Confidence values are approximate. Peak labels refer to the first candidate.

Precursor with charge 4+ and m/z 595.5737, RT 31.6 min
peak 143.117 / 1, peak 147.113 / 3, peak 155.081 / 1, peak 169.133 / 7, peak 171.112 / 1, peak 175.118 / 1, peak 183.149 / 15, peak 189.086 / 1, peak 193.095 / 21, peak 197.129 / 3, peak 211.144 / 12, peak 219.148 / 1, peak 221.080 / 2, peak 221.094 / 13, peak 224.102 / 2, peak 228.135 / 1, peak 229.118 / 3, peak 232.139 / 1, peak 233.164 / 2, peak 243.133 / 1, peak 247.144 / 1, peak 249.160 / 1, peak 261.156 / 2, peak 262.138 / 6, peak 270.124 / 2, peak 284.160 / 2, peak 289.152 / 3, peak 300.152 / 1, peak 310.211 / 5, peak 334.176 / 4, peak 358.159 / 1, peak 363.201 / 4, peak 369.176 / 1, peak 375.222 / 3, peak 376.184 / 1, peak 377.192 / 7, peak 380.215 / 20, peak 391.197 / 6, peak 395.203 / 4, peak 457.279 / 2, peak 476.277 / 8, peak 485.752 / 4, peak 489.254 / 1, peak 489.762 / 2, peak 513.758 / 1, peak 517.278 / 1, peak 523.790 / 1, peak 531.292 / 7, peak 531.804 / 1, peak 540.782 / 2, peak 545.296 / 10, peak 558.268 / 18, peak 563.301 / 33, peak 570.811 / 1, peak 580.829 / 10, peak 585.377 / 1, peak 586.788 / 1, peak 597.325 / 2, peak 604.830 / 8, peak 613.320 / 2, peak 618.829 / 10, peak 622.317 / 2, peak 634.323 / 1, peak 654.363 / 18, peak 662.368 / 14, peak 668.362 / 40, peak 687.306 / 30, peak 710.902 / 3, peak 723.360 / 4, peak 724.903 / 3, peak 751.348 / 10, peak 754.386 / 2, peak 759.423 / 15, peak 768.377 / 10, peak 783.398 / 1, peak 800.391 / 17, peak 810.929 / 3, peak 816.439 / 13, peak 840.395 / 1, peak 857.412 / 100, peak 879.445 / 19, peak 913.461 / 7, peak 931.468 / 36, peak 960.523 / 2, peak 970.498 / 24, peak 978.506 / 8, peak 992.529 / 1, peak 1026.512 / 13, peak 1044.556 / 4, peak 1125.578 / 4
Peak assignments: b12++ = 668.36, y9 = 931.47, y5 = 563.30, a2 = 193.10, y7++ = 380.22, b8 = 879.45, y7 = 759.42, internal PI-CO = 183.15, y6 = 662.37, y8 = 816.44, b2 = 221.09, internal PI = 211.14, b10++ = 545.30, b7 = 751.35, y4 = 476.28, y9-H2O = 913.46, internal PV-CO = 169.13, b3 = 377.19, y2 = 262.14, internal PIV = 310.21, a7 = 723.36, y10 = 1044.56, y3 = 375.22, internal IN(+0.98) = 229.12, y1 = 147.11, b15++ = 810.93, b13++ = 724.90, internal PV = 197.13, internal PIVF = 457.28, internal PVS = 284.16, internal PVSTLD = 613.32, internal VF-CO = 219.15, internal ST = 189.09, internal VF = 247.14, internal N(+0.98)GPV = 369.18, internal PG = 155.08, b7++ = 376.18
Peptide matches:
* YGRPGGYKPIVFIN(+0.98)GPVSTLDK - confident
Mods: deamidation on N14
Formula: C111H171N27O31
Theoretical neutral mass: 2378.2634 Da
Intensity explained: 50%
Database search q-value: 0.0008
Source protein: alpha,alpha-trehalose-phosphate synthase (UDP-forming) (AT9943_LOCUS7066, A0A7G2EA07)
Position in protein: 395-416
Precursor neutral mass: 2378.266 Da
Stretches of unproven order: Y1-G2, P4-Y7, P9-I10, V11-F12

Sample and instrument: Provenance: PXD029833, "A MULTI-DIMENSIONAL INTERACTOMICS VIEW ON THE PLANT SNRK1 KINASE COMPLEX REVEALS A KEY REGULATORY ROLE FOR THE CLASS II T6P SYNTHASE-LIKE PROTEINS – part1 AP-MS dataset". The biological source of the sample is Arabidopsis thaliana. The peptides result from digestion with trypsin.